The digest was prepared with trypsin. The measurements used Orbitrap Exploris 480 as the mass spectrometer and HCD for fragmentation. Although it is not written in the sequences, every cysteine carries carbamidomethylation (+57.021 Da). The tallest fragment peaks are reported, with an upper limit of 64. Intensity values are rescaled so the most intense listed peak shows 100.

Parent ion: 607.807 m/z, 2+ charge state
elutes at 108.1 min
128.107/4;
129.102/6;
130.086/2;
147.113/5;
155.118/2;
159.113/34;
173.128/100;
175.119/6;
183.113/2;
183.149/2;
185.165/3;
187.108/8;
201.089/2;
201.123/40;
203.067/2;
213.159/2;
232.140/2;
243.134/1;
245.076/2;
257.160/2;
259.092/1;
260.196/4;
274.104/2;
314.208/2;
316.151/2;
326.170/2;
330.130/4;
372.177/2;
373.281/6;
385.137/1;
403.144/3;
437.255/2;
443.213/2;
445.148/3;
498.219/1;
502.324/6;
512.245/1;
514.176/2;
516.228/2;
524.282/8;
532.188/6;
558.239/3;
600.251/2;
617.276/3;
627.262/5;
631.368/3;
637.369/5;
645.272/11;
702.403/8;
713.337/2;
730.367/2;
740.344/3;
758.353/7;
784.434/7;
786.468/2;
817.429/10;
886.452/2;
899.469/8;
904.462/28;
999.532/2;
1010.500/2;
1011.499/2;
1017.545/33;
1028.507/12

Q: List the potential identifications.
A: SVEN[Deamidated]FLSYVR (99%)

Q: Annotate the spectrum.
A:
| m/z | ion |
|---|---|
| 159.113 | a(2)+ |
| 175.119 | y(1)+ |
| 187.108 | b(2)+ |
| 257.160 | y(2)-NH3+ |
| 316.151 | b(3)+ |
| 437.255 | y(3)+ |
| 524.282 | y(4)+ |
| 637.369 | y(5)+ |
| 784.434 | y(6)+ |
| 899.469 | y(7)+ |
| 1010.500 | y(8)-H2O+ |
| 1011.499 | y(8)-H2O+ 13C |
| 1028.507 | y(8)+ |